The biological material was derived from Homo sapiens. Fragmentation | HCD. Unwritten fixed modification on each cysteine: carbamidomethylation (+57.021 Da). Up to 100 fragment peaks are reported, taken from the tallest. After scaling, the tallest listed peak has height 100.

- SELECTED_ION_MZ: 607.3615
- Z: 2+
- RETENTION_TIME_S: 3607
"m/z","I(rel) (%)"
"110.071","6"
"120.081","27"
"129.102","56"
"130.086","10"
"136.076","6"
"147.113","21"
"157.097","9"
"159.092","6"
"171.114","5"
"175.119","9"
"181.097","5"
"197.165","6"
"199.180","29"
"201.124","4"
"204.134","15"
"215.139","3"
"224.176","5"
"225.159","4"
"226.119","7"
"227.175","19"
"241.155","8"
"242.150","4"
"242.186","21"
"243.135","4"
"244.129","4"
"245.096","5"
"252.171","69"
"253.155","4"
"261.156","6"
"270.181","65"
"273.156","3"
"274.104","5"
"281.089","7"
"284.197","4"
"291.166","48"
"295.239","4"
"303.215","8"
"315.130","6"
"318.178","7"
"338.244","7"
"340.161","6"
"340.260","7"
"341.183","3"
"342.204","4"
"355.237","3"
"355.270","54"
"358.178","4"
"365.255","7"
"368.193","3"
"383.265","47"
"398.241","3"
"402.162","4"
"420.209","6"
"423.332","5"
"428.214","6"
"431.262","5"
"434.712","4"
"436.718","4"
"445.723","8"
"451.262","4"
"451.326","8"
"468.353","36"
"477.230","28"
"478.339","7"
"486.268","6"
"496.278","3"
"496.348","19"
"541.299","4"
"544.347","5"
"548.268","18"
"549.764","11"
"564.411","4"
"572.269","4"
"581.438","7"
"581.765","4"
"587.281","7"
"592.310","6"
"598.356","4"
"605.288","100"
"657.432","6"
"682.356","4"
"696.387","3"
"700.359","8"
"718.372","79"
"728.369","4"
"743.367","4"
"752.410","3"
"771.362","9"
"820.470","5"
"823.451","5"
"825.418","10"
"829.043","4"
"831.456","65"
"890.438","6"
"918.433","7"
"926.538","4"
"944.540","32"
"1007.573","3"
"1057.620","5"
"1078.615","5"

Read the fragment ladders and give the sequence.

The precursor ion (m/z 607.3615, charge 2+) has a neutral mass of 1212.708 Da.

y ions read from the C-terminal end; the starting point is water plus a proton (19.018):
y1 147.113: +128.095 = K
y2 204.134: +57.021 = G
y3 291.166: +87.032 = S
y4 420.209: +129.043 = E
y5 477.230: +57.021 = G
y6 548.268: +71.038 = A
y7 605.288: +57.020 = G
y8 718.372: +113.084 = L/I
y9 831.456: +113.084 = L/I
y10 944.540: +113.084 = L/I
y11 1057.620: +113.080 = L/I
What remains between the final y ion and the whole peptide (MH+)? 156.10 = R

Peptide matched to the spectrum: RLLLLGAGESGK, computed mass 1212.719 Da. Telling L from I takes more than these masses.

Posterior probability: 90%
Assigned peaks: y7 (605.288) | y8 (718.372) | y9 (831.456) | y1-H2O (129.102) | y3 (291.166) | y10 (944.540) | y5 (477.230) | y1 (147.113) | y6 (548.268) | y2 (204.134) | y1-NH3 (130.086) | y8-H2O (700.359) | internal LLL (340.260) | y7-H2O (587.281) | y4 (420.209) | internal GAGE (315.130) | internal GES (274.104) | y11 (1057.620) | internal LGA (242.150) | internal LLG (284.197) | precursor-H2O^2 (598.356) | y10-H2O (926.538) | y3-H2O (273.156) | internal LLGA (355.237)